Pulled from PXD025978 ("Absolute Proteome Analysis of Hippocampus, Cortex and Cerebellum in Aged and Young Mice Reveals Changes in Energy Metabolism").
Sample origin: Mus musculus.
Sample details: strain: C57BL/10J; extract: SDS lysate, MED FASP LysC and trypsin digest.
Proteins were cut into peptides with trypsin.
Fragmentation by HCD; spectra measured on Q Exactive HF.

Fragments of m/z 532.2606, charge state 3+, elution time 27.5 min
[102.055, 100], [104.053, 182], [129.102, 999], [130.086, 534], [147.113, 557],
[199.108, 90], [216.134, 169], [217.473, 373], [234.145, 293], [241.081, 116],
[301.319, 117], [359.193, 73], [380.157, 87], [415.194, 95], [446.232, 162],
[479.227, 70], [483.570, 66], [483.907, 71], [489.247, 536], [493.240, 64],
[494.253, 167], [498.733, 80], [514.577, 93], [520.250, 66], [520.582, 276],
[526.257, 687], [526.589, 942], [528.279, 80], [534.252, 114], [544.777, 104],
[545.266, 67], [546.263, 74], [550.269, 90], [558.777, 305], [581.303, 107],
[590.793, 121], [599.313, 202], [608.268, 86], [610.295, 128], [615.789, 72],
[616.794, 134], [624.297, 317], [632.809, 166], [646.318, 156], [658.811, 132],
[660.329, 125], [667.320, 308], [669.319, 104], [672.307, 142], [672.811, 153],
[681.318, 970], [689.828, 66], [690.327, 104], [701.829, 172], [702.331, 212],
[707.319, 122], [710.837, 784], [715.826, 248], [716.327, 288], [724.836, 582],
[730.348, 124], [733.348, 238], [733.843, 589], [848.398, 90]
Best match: EERLAMTREMNSK (prob. 99%)
Modifications: none; Elemental formula: C63H111N21O23S2; Calculated monoisotopic mass: 1593.7603 Da; Order not shown by the fragments: T7-R8
Assigned peaks: 147.113: y1+; 234.145: y2+; 479.227: y4+; 608.268: y5+; 498.733: y8++; 534.252: y9++; 590.793: y10++; 446.232: y11+++; 489.247: y12+++; 415.194: b3+; 528.279: b4+; 599.313: b5+; 730.348: b6+; 494.253: b8++; 558.777: b9++; 624.297: b10++; 681.318: b11++; 724.836: b12++; 129.102: y1-H2O+; 130.086: y1-NH3+; 216.134: y2-H2O+; 848.398: y7-NH3+; 660.329: y11-NH3++; 241.081: b2-H2O+; 581.303: b5-H2O+; 550.269: b9-NH3++; 615.789: b10-NH3++; 672.307: b11-H2O++; 672.811: b11-NH3++; 715.826: b12-H2O++; 716.327: b12-NH3++; 102.055: a1+; 526.257: precursor-H2O+++; 526.589: precursor-NH3+++; 104.053: Imm-M